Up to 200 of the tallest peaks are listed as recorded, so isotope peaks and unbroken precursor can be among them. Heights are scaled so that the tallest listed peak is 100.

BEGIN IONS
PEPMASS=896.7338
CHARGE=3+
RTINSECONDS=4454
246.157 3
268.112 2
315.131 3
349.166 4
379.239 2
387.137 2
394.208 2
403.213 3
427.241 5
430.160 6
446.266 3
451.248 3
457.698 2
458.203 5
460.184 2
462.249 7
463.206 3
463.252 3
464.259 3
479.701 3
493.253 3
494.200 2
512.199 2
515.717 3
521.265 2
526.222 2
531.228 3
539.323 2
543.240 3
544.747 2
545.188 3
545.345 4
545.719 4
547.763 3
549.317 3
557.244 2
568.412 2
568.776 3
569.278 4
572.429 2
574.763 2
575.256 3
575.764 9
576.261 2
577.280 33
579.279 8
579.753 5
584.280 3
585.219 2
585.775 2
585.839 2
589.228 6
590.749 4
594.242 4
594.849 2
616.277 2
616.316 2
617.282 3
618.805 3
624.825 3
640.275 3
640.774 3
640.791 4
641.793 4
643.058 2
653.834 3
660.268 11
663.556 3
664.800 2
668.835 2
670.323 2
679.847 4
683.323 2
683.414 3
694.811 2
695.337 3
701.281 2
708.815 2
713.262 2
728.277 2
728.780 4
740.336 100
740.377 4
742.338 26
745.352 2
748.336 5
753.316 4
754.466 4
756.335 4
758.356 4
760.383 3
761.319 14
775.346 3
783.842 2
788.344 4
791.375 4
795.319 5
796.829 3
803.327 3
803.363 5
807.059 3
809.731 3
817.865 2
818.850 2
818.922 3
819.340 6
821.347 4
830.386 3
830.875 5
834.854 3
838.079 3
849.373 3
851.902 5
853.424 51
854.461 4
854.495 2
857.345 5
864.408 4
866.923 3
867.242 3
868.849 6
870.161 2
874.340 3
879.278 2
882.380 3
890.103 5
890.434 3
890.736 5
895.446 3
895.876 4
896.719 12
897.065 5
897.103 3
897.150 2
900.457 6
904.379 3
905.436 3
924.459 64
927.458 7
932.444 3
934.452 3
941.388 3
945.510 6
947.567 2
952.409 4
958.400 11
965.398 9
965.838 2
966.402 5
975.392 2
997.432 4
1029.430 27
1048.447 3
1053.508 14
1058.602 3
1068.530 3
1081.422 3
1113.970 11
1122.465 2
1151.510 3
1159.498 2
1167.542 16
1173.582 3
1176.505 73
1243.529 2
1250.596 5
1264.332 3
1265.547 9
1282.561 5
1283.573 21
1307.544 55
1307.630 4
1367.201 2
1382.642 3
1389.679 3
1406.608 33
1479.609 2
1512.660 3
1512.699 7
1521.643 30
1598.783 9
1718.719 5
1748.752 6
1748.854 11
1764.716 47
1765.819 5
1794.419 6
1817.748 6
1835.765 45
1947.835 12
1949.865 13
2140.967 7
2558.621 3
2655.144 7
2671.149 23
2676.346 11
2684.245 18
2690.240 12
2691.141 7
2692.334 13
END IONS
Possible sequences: {"TTSVSKMERM[+15.9949]DSSLPEEEEDEDK": "35%", "TTSVSKM[+15.9949]ERMDSSLPEEEEDEDK": "25%"}
Positional isomers that this scan does not fully resolve.
Precursor neutral mass: 2687.180 Da
Peak identities for the first candidate: b10-NH3^2 575.764, b10-NH3^2+i 576.261, b10^2 584.280, b11^2 641.793, y11^2 660.268, y13^2 761.319, b8 864.408, parent^3 896.719, y15-NH3^2 904.379, b10 1167.542, y21^2 1243.529, b11-NH3 1265.547, b11 1282.561, y12 1406.608

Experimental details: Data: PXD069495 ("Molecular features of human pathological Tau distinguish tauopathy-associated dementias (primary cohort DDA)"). Sample: Homo sapiens. Proteolysis: trypsin. Which instrument? timsTOF Pro.